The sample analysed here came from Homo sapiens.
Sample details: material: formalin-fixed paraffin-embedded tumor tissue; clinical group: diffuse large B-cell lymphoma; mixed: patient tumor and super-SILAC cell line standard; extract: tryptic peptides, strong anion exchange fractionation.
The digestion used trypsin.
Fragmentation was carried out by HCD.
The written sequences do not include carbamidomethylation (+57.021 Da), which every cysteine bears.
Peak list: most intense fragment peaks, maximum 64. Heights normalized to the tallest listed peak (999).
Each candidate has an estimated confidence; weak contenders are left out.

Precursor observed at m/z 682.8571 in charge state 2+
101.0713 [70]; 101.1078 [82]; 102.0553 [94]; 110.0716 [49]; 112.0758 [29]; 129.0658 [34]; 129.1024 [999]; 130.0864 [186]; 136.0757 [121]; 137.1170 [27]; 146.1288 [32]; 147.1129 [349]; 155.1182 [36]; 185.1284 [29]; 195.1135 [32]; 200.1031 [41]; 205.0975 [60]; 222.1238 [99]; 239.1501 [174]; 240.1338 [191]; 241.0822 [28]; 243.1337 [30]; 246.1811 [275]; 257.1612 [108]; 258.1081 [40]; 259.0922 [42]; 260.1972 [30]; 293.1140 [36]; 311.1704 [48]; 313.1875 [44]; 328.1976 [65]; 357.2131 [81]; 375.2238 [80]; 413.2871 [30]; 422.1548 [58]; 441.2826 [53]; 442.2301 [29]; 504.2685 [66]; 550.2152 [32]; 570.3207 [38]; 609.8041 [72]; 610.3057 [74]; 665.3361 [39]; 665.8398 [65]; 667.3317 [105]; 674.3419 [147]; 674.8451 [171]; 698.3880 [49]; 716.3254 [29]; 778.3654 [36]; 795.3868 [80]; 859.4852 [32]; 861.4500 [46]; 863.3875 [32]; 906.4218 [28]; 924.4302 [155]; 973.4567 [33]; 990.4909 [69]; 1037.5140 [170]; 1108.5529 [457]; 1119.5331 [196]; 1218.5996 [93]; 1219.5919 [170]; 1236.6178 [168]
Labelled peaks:
147.1129	y1
246.1811	y2
375.2238	y3
504.2685	y4
667.3317	y5
795.3868	y6
924.4302	y7
1037.5140	y8
1108.5529	y9
1236.6178	y10
257.1612	b2
328.1976	b3
441.2826	b4
570.3207	b5
698.3880	b6
861.4500	b7
990.4909	b8
1119.5331	b9
1218.5996	b10
609.8041	b10(2+)
129.1024	y1-H2O
130.0864	y1-NH3
357.2131	y3-H2O
778.3654	y6-NH3
906.4218	y7-H2O
1219.5919	y10-NH3
239.1501	b2-H2O
240.1338	b2-NH3
311.1704	b3-NH3
973.4567	b8-NH3
101.1078	a1
413.2871	a4
674.3419	p-NH3(2+)
185.1284	int. AL
200.1031	int. QA
241.0822	int. EE-H2O
243.1337	int. LE
258.1081	int. EQ
259.0922	int. EE
293.1140	int. YE
313.1875	int. QAL
422.1548	int. YEE
442.2301	int. QALE
550.2152	int. EQYE
101.0713	immonium Q
102.0553	immonium E
136.0757	immonium Y
610.3057	b10(2+)+i
674.8451	p-NH3(2+)+i
Sequences that fit:
1) KQALEQYEEVK (almost certain, 99%)
Elemental formula: C60H97N15O21 | Intensity explained: 90% | From protein: Switch-associated protein 70 (SWAP70, Q9UH65) | Protein positions: 511-521 | Protein's organism: Homo sapiens | Observed mass: 1363.700 Da